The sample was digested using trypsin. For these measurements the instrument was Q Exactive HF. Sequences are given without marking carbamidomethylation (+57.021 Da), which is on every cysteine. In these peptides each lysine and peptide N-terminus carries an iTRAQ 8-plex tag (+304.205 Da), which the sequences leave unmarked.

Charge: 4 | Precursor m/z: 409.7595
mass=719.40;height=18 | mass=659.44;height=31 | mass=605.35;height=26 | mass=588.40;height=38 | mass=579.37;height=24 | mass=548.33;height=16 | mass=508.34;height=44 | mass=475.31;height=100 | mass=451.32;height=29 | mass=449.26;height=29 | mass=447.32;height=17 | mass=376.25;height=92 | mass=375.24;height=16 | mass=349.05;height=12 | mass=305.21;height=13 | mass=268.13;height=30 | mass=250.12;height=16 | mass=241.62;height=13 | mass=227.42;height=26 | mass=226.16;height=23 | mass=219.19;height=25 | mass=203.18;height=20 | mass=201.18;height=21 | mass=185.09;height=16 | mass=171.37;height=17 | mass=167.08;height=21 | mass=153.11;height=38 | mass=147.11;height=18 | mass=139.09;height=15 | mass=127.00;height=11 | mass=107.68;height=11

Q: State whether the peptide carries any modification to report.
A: The answer is no.

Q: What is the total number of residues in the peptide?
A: Residues: 11.

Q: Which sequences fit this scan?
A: AVIAPSTLAGK, 0.99

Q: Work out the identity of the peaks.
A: 167.08: internal-PS-H2O | 185.09: internal-PS | 226.16: y1++ | 305.21: cleaved tag | 376.25: b1+ | 447.32: a2+ | 451.32: y1+ | 475.31: b2+ | 508.34: y2+ | 579.37: y3+ | 588.40: b3+ | 659.44: b4+

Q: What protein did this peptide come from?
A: NADH dehydrogenase [ubiquinone] 1 beta subcomplex subunit 11, mitochondrial (A0A8C2RSD6), residues 41 to 51; the same sequence is also encoded elsewhere (other genes: 2).

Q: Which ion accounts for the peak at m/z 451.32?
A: Assignment for m/z 451.32: y1+, i.e. the last residue (K), charge 1+.

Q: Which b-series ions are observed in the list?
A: b1, b2, b3 and b4.